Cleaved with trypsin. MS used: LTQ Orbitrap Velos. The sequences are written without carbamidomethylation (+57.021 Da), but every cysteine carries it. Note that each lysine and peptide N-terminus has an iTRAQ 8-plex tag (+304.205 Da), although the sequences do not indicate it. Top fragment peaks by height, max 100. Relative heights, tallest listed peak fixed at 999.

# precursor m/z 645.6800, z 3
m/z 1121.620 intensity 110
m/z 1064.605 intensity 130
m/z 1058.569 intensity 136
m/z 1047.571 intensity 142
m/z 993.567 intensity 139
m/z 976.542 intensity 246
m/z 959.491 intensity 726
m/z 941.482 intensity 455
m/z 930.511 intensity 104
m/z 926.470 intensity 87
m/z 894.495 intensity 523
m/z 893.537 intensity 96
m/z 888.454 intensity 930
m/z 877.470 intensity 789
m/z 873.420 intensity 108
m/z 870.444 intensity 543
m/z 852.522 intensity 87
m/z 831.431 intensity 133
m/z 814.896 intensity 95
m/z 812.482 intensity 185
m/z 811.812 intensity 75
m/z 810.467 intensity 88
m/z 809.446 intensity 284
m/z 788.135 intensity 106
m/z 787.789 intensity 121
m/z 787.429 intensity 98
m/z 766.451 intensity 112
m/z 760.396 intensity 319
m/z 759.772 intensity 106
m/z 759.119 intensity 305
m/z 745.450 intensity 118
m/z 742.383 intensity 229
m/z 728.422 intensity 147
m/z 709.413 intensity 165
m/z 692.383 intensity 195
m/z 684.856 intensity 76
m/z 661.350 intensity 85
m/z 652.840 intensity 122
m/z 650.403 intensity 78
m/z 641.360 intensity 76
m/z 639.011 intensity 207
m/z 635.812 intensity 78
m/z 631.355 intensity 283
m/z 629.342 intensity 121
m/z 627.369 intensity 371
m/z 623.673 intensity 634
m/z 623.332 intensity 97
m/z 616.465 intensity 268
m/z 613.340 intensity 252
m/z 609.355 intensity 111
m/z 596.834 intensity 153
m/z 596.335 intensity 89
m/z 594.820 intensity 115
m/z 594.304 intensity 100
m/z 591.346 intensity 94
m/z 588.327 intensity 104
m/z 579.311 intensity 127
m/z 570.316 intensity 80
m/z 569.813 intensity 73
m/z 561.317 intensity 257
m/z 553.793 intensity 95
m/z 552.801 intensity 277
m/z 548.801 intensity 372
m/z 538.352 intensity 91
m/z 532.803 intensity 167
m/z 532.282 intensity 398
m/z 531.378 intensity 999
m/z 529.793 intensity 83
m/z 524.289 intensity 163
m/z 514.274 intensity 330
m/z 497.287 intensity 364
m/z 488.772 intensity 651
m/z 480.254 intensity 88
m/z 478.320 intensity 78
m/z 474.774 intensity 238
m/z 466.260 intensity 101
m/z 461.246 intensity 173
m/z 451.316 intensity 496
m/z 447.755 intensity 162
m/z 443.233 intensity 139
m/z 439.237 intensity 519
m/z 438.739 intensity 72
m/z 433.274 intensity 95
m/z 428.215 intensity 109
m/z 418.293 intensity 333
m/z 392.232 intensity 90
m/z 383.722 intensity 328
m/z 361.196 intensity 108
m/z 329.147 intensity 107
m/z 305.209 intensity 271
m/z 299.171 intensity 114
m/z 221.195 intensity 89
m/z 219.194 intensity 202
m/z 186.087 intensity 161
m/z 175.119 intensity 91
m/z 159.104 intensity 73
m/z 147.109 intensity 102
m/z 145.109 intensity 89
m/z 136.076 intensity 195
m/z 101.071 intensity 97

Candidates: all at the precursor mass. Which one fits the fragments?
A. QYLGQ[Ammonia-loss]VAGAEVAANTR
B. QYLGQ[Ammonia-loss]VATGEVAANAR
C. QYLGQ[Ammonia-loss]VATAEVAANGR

Answer: A (QYLGQ[Ammonia-loss]VAGAEVAANTR).

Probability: 85%
Peak assignments: Imm-Q 101.071, Imm-Y 136.076, y1 175.119, internal VAGA 299.171, internal AGAE 329.147, b1 433.274, y4-H2O 443.233, y4 461.246, y10²⁺ 480.254, y5-H2O 514.274, y11²⁺ 529.793, y5 532.282, b2-NH3 579.311, b2 596.335, y6-H2O 613.340, y6 631.355, y14-H2O²⁺ 661.350, b3-NH3 692.383, b3 709.413, y7-H2O 742.383, y7 760.396, b4 766.451, y8 831.431, y9-H2O 870.444, b5 877.470, y9 888.454, y10-H2O 941.482, y10 959.491, b6 976.542, b7 1047.571, y11 1058.569